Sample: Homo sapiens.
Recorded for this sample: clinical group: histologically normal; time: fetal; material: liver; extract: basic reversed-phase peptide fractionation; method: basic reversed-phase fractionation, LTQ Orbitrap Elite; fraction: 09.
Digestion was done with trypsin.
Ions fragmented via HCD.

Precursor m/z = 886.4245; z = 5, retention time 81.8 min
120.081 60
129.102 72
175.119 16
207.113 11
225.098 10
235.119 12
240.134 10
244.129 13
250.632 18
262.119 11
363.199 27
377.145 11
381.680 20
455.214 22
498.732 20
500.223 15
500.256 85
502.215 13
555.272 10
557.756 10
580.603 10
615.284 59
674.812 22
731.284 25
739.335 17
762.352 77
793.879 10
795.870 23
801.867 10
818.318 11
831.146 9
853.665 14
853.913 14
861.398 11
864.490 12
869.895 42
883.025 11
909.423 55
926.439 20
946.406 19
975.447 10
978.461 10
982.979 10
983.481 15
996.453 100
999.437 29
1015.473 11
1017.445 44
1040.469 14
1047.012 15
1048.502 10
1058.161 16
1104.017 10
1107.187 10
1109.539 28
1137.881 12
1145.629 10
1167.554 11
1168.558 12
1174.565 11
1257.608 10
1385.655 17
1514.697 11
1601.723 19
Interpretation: KDEENDSKAPPHELTEEEKQQILHSEEFLSFFDHSTR isolated at M+1
ID confidence: good, 90%
Modified residues: none
Molecular formula: C192H288N52O69
Intensity explained: 74%
Organism: Homo sapiens
Observed mass: 4427.086 Da (M+1 peak)
What each peak is: 175.119 y1+ +R; 363.199 y3+ +ST; 500.256 y4+ +H; 250.632 y4++; 615.284 y5+ +D; 762.352 y6+ +F; 381.680 y6++; 909.423 y7+ +F; 455.214 y7++; 996.453 y8+ +S; 498.732 y8++; 1109.539 y9+ +L; 555.272 y9++; 1385.655 y11+ +EF; 1514.697 y12+ +E; 1601.723 y13+ +S; 869.895 y14++ +H; 926.439 y15++ +L; 982.979 y16++ +I; 1047.012 y17++ +Q; 244.129 b2+ +KD; 502.215 b4+ +EE; 731.284 b6+ +ND; 818.318 b7+ +S; 946.406 b8+ +K; 1017.445 b9+ +A; 557.756 b10++ +P; 674.812 b12++ +PH; 739.335 b13++ +E; 795.870 b14++ +L; 975.447 b17++ +TEE; 1104.017 b19++ +EK; 999.437 b9-H2O+; 500.223 b9-H2O++; 225.098 int. HS; 235.119 int. PH; 120.081 Imm-F; 983.481 y16++ M+1